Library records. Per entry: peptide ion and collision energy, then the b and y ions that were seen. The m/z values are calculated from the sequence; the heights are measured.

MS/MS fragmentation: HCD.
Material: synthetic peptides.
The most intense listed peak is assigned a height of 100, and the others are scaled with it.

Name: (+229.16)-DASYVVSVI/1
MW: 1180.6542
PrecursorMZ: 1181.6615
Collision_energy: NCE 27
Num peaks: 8
345.197 8 b1
416.234 9 b2
503.266 16 b3
666.330 40 b4
765.398 93 b5
864.466 100 b6
951.498 60 b7
1050.567 39 b8

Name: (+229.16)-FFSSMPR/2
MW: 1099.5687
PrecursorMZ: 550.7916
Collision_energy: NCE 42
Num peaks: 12
175.119 46 y1
272.172 53 y2
289.142 1 y5++
377.239 50 b1
403.212 11 y3
490.244 10 y4
524.307 28 b2
577.276 19 y5
611.339 53 b3
698.371 100 b4
724.345 35 y6
829.412 19 b5

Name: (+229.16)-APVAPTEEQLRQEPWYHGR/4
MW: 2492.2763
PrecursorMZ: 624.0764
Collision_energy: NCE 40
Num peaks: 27
175.119 15 y1
185.103 3 y3++
232.140 12 y2
266.635 1 y4++
301.207 100 b1
369.199 17 y3
398.260 23 b2
408.201 2 y6++
497.328 92 b3
532.263 19 y4
568.366 67 b4
614.802 3 y9++
671.344 5 y10++
711.401 1 b11++
718.342 9 y5
735.373 9 y11++
766.466 1 b6
775.430 1 b12++
799.895 15 y12++
815.395 31 y6
839.952 4 b13++
864.416 17 y13++
914.940 29 y14++
944.437 4 y7
963.466 21 y15++
998.985 3 y16++
1072.496 7 y8

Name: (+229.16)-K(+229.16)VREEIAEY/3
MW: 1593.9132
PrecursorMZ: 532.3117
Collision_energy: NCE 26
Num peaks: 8
182.081 26 y1
311.124 2 y2
421.802 2 b3++
486.324 2 b4++
550.845 9 b5++
607.387 15 b6++
642.906 46 b7++
707.427 100 b8++

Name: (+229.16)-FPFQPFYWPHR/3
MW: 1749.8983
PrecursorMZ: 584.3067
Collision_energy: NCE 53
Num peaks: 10
175.119 22 y1
205.119 1 y3++
312.178 3 y2
377.239 100 b1
409.231 10 y3
474.291 11 b2
595.310 2 y4
621.360 10 b3
749.418 3 b4
758.373 2 y5

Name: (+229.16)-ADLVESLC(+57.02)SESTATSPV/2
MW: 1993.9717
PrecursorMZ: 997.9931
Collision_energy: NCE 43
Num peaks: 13
215.139 100 y2
301.207 9 b1
302.171 11 y3
416.234 70 b2
529.318 59 b3
628.387 71 b4
757.429 71 b5
844.461 65 b6
957.545 26 b7
1117.576 11 b8
1204.608 4 b9
1333.651 5 b10
1420.683 2 b11

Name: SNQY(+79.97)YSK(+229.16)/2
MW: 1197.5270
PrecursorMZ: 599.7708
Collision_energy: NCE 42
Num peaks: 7
202.082 23 b2
330.141 9 b3
376.276 55 y1
463.308 100 y2
573.170 2 b4
626.371 74 y3
869.401 19 y4

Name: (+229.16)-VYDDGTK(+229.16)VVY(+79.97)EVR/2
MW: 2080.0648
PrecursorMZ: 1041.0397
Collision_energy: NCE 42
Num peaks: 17
175.119 100 y1
274.187 90 y2
329.239 95 b1
492.302 24 b2
607.329 76 b3
619.345 12 b7++
646.260 16 y4
668.879 27 b8++
680.365 21 y9++
718.414 14 b9++
722.356 75 b4
745.328 20 y5
844.396 19 y6
880.425 7 b6
1237.683 15 b7
1359.724 27 y9
1474.750 10 y10

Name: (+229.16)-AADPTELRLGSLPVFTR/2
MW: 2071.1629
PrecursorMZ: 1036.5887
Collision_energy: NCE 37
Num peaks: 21
175.119 10 y1
276.167 1 y2
301.207 5 b1
372.244 3 b2
423.235 1 y3
487.271 27 b3
619.356 4 y5
629.885 10 y11++
694.406 1 y12++
775.941 1 b13++
793.457 100 y14++
814.414 4 b6
819.472 1 y7
825.475 1 b14++
850.970 1 y15++
876.494 5 y8
899.009 1 b15++
949.533 2 b16++
989.578 6 y9
1258.763 1 y11
1585.906 2 y14

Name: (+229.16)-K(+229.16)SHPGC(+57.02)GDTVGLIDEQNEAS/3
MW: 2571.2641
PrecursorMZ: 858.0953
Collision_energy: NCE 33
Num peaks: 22
106.050 4 y1
177.087 3 y2
306.130 1 y3
406.263 20 b3++
420.173 2 y4
483.300 2 b5++
548.231 2 y5
563.316 4 b6++
587.428 6 b1
591.826 3 b7++
649.340 40 b8++
674.460 4 b2
699.864 24 b9++
749.398 39 b10++
777.909 100 b11++
811.519 30 b3
834.451 86 b12++
890.993 29 b13++
948.506 28 b14++
1013.027 14 b15++
1077.057 5 b16++
1297.672 2 b8

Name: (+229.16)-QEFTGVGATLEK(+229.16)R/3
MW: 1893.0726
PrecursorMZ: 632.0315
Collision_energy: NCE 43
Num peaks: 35
120.081 46 imm F
175.119 88 y1
266.692 68 y2++
331.213 4 y3++
358.229 77 b1
387.755 5 y4++
438.279 5 y5++
473.798 4 y6++
487.271 100 b2
502.309 8 y7++
532.377 30 y2
551.843 4 y8++
580.353 11 y9++
630.877 11 y10++
634.340 36 b3
661.419 6 y3
704.411 12 y11++
735.387 26 b4
768.933 10 y12++
792.409 71 b5
860.488 10 b12++
875.551 9 y5
891.477 14 b6
946.588 6 y6
948.499 20 b7
1003.610 27 y7
1019.536 8 b8
1102.678 6 y8
1120.584 5 b9
1159.700 14 y9
1233.668 2 b10
1260.747 10 y10
1362.710 3 b11
1407.816 5 y11
1536.858 3 y12

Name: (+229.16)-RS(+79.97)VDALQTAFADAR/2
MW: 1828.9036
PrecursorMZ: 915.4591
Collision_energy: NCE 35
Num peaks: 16
175.119 18 y1
246.156 100 y2
361.183 3 y3
386.271 14 b1
432.220 2 y4
540.276 2 b7++
579.289 1 y5
650.326 2 y6
751.373 2 y7
767.365 3 b4
879.432 2 y8
992.516 2 y9
1063.553 22 y10
1178.580 3 y11
1277.648 4 y12
1584.762 2 b12

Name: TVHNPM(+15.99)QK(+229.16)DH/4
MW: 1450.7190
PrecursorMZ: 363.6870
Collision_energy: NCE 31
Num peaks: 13
156.077 100 y1
271.104 20 y2
314.684 15 y3++
334.174 35 y6+++
338.182 36 b3
378.714 14 y4++
417.875 13 y8+++
452.225 44 b4
500.758 27 y6++
549.278 10 b5
557.779 16 y7++
628.362 11 y3
756.420 11 y4

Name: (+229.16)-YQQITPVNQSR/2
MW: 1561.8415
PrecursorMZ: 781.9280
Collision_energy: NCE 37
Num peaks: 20
175.119 46 y1
262.151 12 y2
350.690 2 y6++
390.210 10 y3
393.234 78 b1
504.252 14 y4
521.292 66 b2
603.321 4 y5
649.351 100 b3
700.374 63 y6
762.435 59 b4
801.421 39 y7
863.482 72 b5
914.505 32 y8
960.535 2 b6
1042.564 30 y9
1059.604 12 b7
1170.623 36 y10
1173.646 8 b8
1301.705 2 b9